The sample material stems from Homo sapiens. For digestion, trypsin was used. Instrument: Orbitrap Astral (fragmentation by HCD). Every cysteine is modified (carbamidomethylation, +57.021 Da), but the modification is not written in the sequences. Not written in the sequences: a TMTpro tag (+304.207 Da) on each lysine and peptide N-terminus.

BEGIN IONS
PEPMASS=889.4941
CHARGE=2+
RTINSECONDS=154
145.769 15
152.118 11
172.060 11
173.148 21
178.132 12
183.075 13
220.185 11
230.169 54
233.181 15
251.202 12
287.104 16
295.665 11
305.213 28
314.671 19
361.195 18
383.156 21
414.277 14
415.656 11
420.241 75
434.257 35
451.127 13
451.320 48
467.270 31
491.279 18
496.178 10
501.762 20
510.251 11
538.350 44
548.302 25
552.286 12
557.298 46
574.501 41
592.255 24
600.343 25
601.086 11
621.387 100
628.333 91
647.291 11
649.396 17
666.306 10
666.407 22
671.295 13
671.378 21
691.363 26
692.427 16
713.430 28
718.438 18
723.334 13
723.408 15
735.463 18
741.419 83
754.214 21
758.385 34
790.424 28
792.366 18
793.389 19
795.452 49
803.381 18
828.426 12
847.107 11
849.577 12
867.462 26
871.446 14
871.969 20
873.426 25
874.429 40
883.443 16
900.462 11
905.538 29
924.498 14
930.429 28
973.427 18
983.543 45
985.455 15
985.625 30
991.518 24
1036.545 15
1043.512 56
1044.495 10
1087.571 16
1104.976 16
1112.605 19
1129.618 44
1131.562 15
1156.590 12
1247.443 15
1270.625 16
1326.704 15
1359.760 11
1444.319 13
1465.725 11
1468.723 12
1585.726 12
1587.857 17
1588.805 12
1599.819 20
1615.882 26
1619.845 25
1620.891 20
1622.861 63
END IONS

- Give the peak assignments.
  y1 451.320; y2 538.350; y3 666.407; y4 795.452; y5 924.498; b1 420.241; b2 557.298; b3 628.333; b4 741.419; b6 983.543; y9-NH3²⁺ 671.378; b4-H2O 723.408; a3 600.343; intact tag 305.213

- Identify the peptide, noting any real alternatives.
  DHALLEEQSK - 0.90

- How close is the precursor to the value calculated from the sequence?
  m/z (calc) = 889.5006; error = -7.3 ppm.

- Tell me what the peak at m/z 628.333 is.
  It is b3 at m/z 628.333: the first 3 residues (DHA), charge 1+.

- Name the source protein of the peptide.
  Alpha-actinin-4 (ACTN4, O43707), residues 634 to 643.